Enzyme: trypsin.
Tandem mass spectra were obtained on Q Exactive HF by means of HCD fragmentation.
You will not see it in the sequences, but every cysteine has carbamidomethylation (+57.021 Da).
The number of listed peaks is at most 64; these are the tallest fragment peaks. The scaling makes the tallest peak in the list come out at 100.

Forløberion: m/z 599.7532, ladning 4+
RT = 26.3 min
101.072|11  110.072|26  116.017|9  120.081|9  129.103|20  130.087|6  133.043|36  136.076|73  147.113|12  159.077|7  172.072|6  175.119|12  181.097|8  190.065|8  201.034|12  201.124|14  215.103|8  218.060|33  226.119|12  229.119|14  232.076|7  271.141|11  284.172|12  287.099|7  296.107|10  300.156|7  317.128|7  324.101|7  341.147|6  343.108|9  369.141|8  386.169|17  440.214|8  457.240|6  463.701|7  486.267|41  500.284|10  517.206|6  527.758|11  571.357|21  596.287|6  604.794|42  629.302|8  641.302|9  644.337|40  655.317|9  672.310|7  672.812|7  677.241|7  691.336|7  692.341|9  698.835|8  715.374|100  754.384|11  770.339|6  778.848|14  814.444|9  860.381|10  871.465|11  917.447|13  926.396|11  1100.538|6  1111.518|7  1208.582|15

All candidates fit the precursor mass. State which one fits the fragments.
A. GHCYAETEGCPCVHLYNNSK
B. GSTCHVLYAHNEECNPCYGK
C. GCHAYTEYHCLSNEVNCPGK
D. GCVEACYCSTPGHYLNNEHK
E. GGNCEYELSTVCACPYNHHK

D

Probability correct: 0.99
Fragment ions: y_1 147.11, y_2 284.17, y_5 641.30, y_6 754.38, y_7 917.45, y_8(2+) 527.76, y_9 1111.52, y_10 1208.58, y_10(2+) 604.79, y_11(2+) 655.32, y_12(2+) 698.84, y_13(2+) 778.85, y_14(2+) 860.38, b_2 218.06, b_3 317.13, b_5 517.21, b_6 677.24, y_1-H2O 129.10, y_1-NH3 130.09, y_10-NH3(2+) 596.29, y_13-NH3(2+) 770.34, a_2 190.07, internal-VEA 300.16, imm. H 110.07, imm. C(cam) 133.04, imm. Y 136.08